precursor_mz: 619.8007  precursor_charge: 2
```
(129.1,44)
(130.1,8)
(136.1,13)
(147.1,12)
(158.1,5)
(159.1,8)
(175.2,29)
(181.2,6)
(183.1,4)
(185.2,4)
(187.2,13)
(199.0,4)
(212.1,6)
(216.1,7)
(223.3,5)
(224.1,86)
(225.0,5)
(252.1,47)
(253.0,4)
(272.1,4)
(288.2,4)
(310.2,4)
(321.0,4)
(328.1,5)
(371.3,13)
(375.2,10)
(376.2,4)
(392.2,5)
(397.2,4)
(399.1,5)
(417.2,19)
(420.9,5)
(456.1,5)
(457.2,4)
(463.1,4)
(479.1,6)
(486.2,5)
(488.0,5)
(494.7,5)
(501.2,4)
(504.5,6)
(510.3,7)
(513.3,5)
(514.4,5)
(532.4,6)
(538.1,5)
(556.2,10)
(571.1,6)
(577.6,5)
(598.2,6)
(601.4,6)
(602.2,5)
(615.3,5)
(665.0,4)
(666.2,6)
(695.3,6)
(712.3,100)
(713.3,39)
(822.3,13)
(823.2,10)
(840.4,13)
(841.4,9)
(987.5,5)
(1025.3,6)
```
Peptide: ERLQQS(+79.97)ELR
Estimated confidence: 0.90
Modifications: phosphorylation on S6
Monoisotopic mass: 1237.5816 Da
Precursor mass error: +4.2 ppm
Observed mass: 1237.587 Da
Residues the ladder does not order: E1-L3, Q5-S6
Fragment matches:
```
(129.1,44) <?>
(130.1,8) <?>
(136.1,13) <?>
(147.1,12) <?>
(158.1,5) <y1-17>
(159.1,8) <?>
(175.2,29) <y1>
(181.2,6) <?>
(183.1,4) <?>
(185.2,4) <?>
(187.2,13) <?>
(199.0,4) <?>
(212.1,6) <?>
(216.1,7) <?>
(223.3,5) <?>
(224.1,86) <?>
(225.0,5) <?>
(252.1,47) <?>
(253.0,4) <?>
(272.1,4) <?>
(288.2,4) <y2>
(310.2,4) <?>
(321.0,4) <?>
(328.1,5) <?>
(371.3,13) <a3>
(375.2,10) <?>
(376.2,4) <?>
(392.2,5) <?>
(397.2,4) <?>
(399.1,5) <?>
(417.2,19) <y3>
(420.9,5) <?>
(456.1,5) <?>
(457.2,4) <?>
(463.1,4) <?>
(479.1,6) <?>
(486.2,5) <y4-98>
(488.0,5) <?>
(494.7,5) <?>
(501.2,4) <?>
(504.5,6) <?>
(510.3,7) <b4-17>
(513.3,5) <?>
(514.4,5) <?>
(532.4,6) <?>
(538.1,5) <?>
(556.2,10) <?>
(571.1,6) <?>
(577.6,5) <?>
(598.2,6) <?>
(601.4,6) <?>
(602.2,5) <?>
(615.3,5) <?>
(665.0,4) <?>
(666.2,6) <?>
(695.3,6) <y5-17>
(712.3,100) <y5>
(713.3,39) <y5 iso1>
(822.3,13) <b6>
(823.2,10) <?>
(840.4,13) <y6>
(841.4,9) <?>
(987.5,5) <?>
(1025.3,6) <?>
```

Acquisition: Organism of origin: Mus musculus. Recorded for this sample: material: spinal cord lysate; extract: SDS-PAGE gel slice, in-gel trypsin digest. Data were collected on Orbitrap Fusion Lumos. Fragment m/z values are accurate only to about 0.5.